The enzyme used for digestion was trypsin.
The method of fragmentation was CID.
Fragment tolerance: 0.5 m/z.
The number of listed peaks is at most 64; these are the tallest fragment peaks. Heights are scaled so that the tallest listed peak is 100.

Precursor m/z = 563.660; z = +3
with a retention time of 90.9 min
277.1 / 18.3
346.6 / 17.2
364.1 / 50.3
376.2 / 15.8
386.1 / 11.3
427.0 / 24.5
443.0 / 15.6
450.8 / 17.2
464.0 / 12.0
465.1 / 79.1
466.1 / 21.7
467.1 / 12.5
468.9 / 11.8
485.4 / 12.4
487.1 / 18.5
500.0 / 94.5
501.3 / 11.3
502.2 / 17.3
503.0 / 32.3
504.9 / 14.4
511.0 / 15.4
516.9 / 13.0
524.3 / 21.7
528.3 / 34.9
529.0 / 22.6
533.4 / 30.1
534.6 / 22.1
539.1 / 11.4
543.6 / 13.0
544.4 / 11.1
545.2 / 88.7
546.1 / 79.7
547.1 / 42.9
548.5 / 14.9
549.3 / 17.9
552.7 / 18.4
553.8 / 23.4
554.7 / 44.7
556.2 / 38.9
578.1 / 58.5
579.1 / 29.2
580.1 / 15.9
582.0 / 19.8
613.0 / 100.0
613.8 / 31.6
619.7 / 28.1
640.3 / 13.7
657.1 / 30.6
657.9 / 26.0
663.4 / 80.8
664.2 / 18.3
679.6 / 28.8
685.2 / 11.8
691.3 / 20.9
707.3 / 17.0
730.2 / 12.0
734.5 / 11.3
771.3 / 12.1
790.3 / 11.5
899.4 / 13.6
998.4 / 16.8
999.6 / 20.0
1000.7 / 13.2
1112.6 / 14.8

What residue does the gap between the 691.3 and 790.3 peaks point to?
It works out to 99.0, which fits valine (V) (residue mass 99.1).

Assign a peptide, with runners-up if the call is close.
IYVPIALEVLITC(+57.02)GK
P(correct): 99%
Other contenders: none close

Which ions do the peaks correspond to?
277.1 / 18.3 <b_2>
346.6 / 17.2 <unassigned>
364.1 / 50.3 <y_3>
376.2 / 15.8 <b_3>
386.1 / 11.3 <unassigned>
427.0 / 24.5 <unassigned>
443.0 / 15.6 <unassigned>
450.8 / 17.2 <unassigned>
464.0 / 12.0 <unassigned>
465.1 / 79.1 <y_4>
466.1 / 21.7 <y_4 13C>
467.1 / 12.5 <unassigned>
468.9 / 11.8 <unassigned>
485.4 / 12.4 <unassigned>
487.1 / 18.5 <unassigned>
500.0 / 94.5 <b_9^2>
501.3 / 11.3 <unassigned>
502.2 / 17.3 <unassigned>
503.0 / 32.3 <unassigned>
504.9 / 14.4 <unassigned>
511.0 / 15.4 <unassigned>
516.9 / 13.0 <y_9^2>
524.3 / 21.7 <unassigned>
528.3 / 34.9 <unassigned>
529.0 / 22.6 <unassigned>
533.4 / 30.1 <unassigned>
534.6 / 22.1 <unassigned>
539.1 / 11.4 <unassigned>
543.6 / 13.0 <unassigned>
544.4 / 11.1 <unassigned>
545.2 / 88.7 <unassigned>
546.1 / 79.7 <unassigned>
547.1 / 42.9 <unassigned>
548.5 / 14.9 <unassigned>
549.3 / 17.9 <unassigned>
552.7 / 18.4 <y_10^2>
553.8 / 23.4 <unassigned>
554.7 / 44.7 <unassigned>
556.2 / 38.9 <b_10^2>
578.1 / 58.5 <y_5>
579.1 / 29.2 <y_5 13C>
580.1 / 15.9 <unassigned>
582.0 / 19.8 <unassigned>
613.0 / 100.0 <b_11^2>
613.8 / 31.6 <unassigned>
619.7 / 28.1 <unassigned>
640.3 / 13.7 <unassigned>
657.1 / 30.6 <y_12^2 or b_6>
657.9 / 26.0 <unassigned>
663.4 / 80.8 <b_12^2>
664.2 / 18.3 <unassigned>
679.6 / 28.8 <unassigned>
685.2 / 11.8 <unassigned>
691.3 / 20.9 <y_6>
707.3 / 17.0 <y_13^2>
730.2 / 12.0 <unassigned>
734.5 / 11.3 <b_13-H2O^2>
771.3 / 12.1 <unassigned>
790.3 / 11.5 <y_7>
899.4 / 13.6 <b_8>
998.4 / 16.8 <b_9>
999.6 / 20.0 <unassigned>
1000.7 / 13.2 <unassigned>
1112.6 / 14.8 <unassigned>

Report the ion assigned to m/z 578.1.
Peak m/z 578.1 -> y_5: the last 5 residues (ITCGK), charge 1+.

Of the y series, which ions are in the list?
y3, y4, y5, y6, y7, y9, y10 and y13.

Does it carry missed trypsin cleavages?
No missed sites.

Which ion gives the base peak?
Assignment for m/z 613.0: b_11^2, i.e. the first 11 residues (IYVPIALEVLI), charge 2+.